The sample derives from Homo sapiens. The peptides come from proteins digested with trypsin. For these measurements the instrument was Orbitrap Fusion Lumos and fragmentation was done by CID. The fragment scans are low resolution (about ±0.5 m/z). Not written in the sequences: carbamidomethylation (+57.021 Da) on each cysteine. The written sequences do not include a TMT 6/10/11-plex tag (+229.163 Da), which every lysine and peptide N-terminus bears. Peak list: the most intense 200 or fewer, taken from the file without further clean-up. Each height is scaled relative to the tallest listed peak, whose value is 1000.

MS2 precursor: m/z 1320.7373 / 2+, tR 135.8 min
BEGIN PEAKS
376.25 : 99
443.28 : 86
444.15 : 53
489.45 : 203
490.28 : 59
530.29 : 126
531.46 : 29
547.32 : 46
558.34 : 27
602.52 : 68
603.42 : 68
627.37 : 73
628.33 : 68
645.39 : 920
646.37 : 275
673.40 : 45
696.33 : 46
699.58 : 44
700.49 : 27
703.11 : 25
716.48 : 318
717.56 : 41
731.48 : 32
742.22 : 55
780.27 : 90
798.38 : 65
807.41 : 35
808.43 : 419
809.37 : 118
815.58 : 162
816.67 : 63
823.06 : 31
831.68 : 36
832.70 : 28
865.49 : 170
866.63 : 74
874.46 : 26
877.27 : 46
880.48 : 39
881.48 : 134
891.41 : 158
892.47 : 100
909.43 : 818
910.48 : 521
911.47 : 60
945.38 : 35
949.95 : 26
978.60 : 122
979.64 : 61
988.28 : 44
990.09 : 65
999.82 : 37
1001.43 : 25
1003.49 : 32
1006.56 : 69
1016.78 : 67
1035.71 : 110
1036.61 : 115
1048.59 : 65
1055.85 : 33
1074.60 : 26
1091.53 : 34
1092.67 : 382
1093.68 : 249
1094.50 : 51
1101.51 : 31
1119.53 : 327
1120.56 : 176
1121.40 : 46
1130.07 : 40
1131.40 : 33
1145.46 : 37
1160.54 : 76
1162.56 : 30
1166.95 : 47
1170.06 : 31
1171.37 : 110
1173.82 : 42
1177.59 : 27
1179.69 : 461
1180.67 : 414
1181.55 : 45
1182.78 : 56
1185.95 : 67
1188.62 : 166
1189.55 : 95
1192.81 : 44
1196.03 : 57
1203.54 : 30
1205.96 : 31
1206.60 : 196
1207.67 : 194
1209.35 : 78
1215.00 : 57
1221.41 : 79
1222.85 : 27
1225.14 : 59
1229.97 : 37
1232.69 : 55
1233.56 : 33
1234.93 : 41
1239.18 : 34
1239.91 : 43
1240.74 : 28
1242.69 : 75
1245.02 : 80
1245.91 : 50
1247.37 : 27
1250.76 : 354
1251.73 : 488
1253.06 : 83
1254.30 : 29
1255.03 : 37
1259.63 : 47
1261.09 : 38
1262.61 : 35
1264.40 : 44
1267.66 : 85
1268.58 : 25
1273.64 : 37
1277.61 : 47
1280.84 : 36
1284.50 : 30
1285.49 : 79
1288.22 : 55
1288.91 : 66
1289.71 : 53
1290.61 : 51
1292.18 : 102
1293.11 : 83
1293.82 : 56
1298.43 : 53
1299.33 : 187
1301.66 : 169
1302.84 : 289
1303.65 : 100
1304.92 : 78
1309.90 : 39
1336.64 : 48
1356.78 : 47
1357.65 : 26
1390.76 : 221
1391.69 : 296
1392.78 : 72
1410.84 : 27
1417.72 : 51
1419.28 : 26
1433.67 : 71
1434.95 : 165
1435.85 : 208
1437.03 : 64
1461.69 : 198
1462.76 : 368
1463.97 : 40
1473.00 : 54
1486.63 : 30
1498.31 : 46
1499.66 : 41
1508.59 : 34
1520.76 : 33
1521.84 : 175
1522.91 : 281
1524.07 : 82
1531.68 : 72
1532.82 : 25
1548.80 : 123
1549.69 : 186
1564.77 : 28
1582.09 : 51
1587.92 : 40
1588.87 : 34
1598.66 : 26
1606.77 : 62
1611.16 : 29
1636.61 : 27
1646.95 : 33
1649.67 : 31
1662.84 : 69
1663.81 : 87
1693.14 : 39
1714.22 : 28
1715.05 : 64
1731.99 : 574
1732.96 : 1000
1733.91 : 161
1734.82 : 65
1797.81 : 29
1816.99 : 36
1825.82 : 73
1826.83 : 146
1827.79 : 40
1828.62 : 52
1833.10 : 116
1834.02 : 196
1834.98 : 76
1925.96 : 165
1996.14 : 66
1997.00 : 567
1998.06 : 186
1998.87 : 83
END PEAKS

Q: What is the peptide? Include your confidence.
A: NVSDYTPLSLAASGGYVNIIK, probability 0.99

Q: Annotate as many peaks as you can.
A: 376.25 y1+; 489.45 y2+; 602.52 y3+; 716.48 y4+; 815.58 y5+; 978.60 y6+; 1035.71 y7+; 1092.67 y8+; 1179.69 y9+; 1250.76 y10+; 1434.95 y12+; 1521.84 y13+; 1731.99 y15+; 1833.10 y16+; 1996.14 y17+; 443.28 b2+; 530.29 b3+; 645.39 b4+; 808.43 b5+; 909.43 b6+; 1006.56 b7+; 1119.53 b8+; 1206.60 b9+; 1390.76 b11+; 1461.69 b12+; 1548.80 b13+; 1662.84 b15+; 1825.82 b16+; 1232.69 y10-H2O+; 627.37 b4-H2O+; 891.41 b6-H2O+; 1101.51 b8-H2O+; 1188.62 b9-H2O+; 1301.66 b10-H2O+; 1587.92 b14-H2O+; 881.48 a6+; 490.28 y2+ iso1; 531.46 b3+ iso1; 646.37 b4+ iso1; 717.56 y4+ iso1; 809.37 b5+ iso1; 816.67 y5+ iso1; 910.48 b6+ iso1; 979.64 y6+ iso1; 1093.68 y8+ iso1; 1120.56 b8+ iso1; 1180.67 y9+ iso1; 1233.56 y10-H2O+ iso1; 1663.81 b15+ iso1

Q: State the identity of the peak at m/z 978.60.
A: The ion y6+ accounts for m/z 978.60: the last 6 residues (YVNIIK), charge 1+.

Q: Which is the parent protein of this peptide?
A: Ankyrin repeat and KH domain-containing protein 1 (ANKHD1, Q8IWZ3), residues 1152 to 1172; the same sequence is also encoded elsewhere (other genes: 1).

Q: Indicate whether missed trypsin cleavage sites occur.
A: Zero.